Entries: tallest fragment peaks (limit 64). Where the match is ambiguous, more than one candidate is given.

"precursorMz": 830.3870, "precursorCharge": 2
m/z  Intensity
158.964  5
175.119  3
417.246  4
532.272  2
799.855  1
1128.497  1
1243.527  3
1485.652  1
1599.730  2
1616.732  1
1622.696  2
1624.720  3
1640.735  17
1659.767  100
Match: [+26.0157]-KGGSGGGGGESRDDIER
Chance of being right: 25%
Alternative assignments: none of these - 75%
Explained peaks: 175.119 y1, 417.246 y3, 532.272 y4, 1128.497 b13, 1243.527 b14, 1485.652 b16, 1659.767 parent

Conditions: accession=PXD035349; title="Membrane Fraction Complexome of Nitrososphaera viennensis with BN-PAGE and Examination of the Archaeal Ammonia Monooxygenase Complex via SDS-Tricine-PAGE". The specimen is from Nitrososphaera viennensis EN76. Sample conditions: strain: EN76; material: membrane fraction; medium: freshwater medium with ammonium chloride and pyruvate; setting: continuous bioreactor culture; extract: n-dodecyl-beta-D-maltoside solubilised membrane proteins, gel bands. The proteins underwent trypsin digestion. The instrument in this experiment was Q Exactive HF. Multiply charged fragments may be listed at their singly charged m/z, since the data were charge-deconvoluted.